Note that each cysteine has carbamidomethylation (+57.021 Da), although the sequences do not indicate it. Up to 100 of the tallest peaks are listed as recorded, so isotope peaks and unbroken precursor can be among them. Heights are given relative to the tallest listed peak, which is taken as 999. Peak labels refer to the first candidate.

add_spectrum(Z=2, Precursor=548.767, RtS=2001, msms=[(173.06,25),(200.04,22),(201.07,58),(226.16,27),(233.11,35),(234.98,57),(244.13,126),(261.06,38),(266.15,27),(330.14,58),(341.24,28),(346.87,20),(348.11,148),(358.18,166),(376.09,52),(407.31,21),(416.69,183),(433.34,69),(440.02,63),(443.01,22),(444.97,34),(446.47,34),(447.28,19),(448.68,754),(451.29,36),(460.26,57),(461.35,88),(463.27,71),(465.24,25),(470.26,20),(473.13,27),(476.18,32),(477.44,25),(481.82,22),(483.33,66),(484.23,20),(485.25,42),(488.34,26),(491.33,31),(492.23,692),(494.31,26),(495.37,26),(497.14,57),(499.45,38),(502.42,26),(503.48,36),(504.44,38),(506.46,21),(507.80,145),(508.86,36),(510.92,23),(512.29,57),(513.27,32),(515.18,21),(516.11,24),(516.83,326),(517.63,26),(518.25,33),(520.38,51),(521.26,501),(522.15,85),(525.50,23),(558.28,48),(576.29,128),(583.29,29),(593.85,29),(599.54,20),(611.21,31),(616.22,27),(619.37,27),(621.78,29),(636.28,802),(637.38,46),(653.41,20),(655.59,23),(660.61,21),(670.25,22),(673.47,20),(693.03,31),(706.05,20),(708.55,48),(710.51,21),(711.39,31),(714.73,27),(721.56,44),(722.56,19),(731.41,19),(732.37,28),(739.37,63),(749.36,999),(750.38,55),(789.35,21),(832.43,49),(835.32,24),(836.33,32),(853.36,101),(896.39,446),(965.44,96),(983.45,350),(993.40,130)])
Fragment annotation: 244.13 y2 | 358.18 y3 | 521.26 y4 | 636.28 y5 | 749.36 y6 | 896.39 y7 | 448.68 y7^2 | 983.45 y8 | 492.23 y8^2 | 201.07 b2 | 348.11 b3 | 461.35 b4 | 576.29 b5 | 739.37 b6 | 853.36 b7 | 226.16 y2-H2O | 731.41 y6-H2O | 732.37 y6-NH3 | 965.44 y8-H2O | 330.14 b3-H2O | 558.28 b5-H2O | 835.32 b7-H2O | 836.33 b7-NH3 | 173.06 a2 | 522.15 y4 M+1 | 637.38 y5 M+1 | 750.38 y6 M+1
Likeliest peptide: ISM[+15.9949]LDYNPK 0.99
Mods: oxidation on M3
Intensity explained: 66%
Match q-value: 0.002
Precursor neutral mass: 1095.519 Da
Peptide ends: one end was not made by the enzyme
Order not fixed by the main ion series: P8-K9

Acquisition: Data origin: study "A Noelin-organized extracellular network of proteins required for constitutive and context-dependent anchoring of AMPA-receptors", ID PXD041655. The study covers Mus musculus and Rattus norvegicus. Sample details: method: Orbitrap Elite, nanoLC-MS/MS, CID top-10, positive; genotype: wild type; treatment: affinity purification with anti-His-tag antibody. The digesting enzyme was trypsin. Fragmentation mode: CID. Fragments were measured at unit resolution, so match them within 0.5 m/z.